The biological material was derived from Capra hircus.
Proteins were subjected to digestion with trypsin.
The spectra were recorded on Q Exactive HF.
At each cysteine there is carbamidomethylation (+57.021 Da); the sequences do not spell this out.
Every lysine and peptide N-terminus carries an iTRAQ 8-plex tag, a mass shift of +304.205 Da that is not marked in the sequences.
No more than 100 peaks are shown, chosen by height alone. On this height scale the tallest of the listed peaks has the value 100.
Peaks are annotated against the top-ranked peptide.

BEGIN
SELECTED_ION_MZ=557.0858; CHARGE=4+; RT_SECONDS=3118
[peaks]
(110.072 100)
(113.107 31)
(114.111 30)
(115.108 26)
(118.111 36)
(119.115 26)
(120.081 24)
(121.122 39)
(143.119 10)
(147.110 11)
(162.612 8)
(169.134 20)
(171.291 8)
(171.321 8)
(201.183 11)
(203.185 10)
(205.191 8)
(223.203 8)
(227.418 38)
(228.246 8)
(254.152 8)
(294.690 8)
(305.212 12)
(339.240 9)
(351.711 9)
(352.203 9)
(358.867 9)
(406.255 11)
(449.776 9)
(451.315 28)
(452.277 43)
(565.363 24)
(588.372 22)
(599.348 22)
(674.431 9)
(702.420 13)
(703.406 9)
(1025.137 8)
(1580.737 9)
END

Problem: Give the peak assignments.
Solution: y1 (451.315) | y2 (588.372) | y2++ (294.690) | y3 (703.406) | y3++ (352.203) | b1 (452.277) | b2 (565.363) | b3 (702.420) | b3++ (351.711) | b5++ (449.776) | b8++ (599.348) | a3 (674.431) | imm H (110.072) | tag ion (305.212) | tag reporter (113.107) | tag reporter (114.111) | tag reporter (115.108) | tag reporter (118.111) | tag reporter (119.115) | tag reporter (121.122)

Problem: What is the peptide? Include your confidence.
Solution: FLHPVGLELLVDHK
Est. probability: 0.99

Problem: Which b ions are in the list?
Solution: b1, b2, b3, b5 and b8.

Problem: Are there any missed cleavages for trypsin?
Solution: The peptide contains none.

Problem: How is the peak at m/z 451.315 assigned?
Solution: Ion y1 is the peak at m/z 451.315: the last residue (K), charge 1+.

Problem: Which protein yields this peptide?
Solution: Amine oxidase (LOC102170459, A0A452G0A7), residues 238 to 251.